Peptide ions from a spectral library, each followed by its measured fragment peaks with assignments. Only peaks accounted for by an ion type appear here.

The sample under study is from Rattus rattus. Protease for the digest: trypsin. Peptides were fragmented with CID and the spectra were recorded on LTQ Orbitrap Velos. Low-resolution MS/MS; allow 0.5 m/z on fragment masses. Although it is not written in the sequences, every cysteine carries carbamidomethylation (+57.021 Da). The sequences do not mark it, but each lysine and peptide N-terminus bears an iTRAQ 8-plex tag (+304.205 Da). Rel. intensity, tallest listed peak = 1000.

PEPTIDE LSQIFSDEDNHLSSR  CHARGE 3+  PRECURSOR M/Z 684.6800
(1306.5 389) y11
(1159.5 643) y10
(1095.6 357) b7
(1072.6 358) y9
(958.6 159) y8+i
(957.6 286) y8
(893.7 281) b5
(828.5 449) y7
(817.7 233) y14²⁺
(796.0 300) b11²⁺
(747.7 246) b4+i
(746.5 1000) b4
(713.4 304) y6
(654.0 268) y11²⁺
(633.5 974) b3
(615.4 253) b3-H2O
(599.3 342) y5
(580.4 161) y10²⁺
(537.2 473) y9²⁺
(479.3 212) y8²⁺
(470.4 205) y8-H2O²⁺
(463.3 184) y4+i
(462.3 625) y4
(418.4 489) b1
(349.3 583) y3
Est. probability: 0.99